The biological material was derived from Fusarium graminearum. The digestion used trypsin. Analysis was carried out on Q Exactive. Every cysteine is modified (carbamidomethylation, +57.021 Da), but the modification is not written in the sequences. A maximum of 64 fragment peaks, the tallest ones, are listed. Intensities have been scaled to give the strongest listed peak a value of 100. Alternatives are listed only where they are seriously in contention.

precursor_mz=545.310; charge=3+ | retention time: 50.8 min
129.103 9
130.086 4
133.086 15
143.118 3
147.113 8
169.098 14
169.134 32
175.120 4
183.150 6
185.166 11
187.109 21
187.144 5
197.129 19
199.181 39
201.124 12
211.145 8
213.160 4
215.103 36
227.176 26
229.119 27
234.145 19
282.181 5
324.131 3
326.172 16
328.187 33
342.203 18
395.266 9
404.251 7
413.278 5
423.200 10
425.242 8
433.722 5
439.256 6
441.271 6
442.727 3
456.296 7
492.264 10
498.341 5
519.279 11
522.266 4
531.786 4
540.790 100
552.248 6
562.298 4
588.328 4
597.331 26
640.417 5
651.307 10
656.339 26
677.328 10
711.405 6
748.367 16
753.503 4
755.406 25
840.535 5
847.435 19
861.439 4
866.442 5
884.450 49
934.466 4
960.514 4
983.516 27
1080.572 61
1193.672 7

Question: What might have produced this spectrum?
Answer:
* VDLILPVEVHDAVSK (very high)

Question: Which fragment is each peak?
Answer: 147.113: y1, 234.145: y2, 404.251: y4, 519.279: y5, 656.339: y6, 755.406: y7, 884.450: y8, 442.727: y8(2+), 983.516: y9, 492.264: y9(2+), 1080.572: y10, 540.790: y10(2+), 597.331: y11(2+), 215.103: b2, 328.187: b3, 441.271: b4, 129.103: y1-H2O, 130.086: y1-NH3, 866.442: y8-H2O, 433.722: y8-H2O(2+), 531.786: y10-H2O(2+), 588.328: y11-H2O(2+), 187.109: a2, 413.278: a4, 169.134: internal PV-CO, 183.150: internal LP-CO, 197.129: internal PV, 199.181: internal LI-CO, 201.124: internal DL-CO, 211.145: internal LP, 227.176: internal LI, 229.119: internal DL, 324.131: internal HDA, 326.172: internal PVE, 342.203: internal DLI, 423.200: internal VHDA, 425.242: internal PVEV, 439.256: internal LPVE, 562.298: internal PVEVH, 677.328: internal PVEVHD

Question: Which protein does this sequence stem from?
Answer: Chromosome 1, complete genome (FGRAMPH1_01T06681, A0A1C3YIW5, Gibberella zeae), residues 49 to 63; it is shared, with other genes numbering 1.

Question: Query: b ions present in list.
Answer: b2, b3 and b4.

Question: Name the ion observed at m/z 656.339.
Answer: Peak at m/z 656.339, assigned y6: the last 6 residues (HDAVSK), charge 1+.

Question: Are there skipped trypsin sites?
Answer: It has none.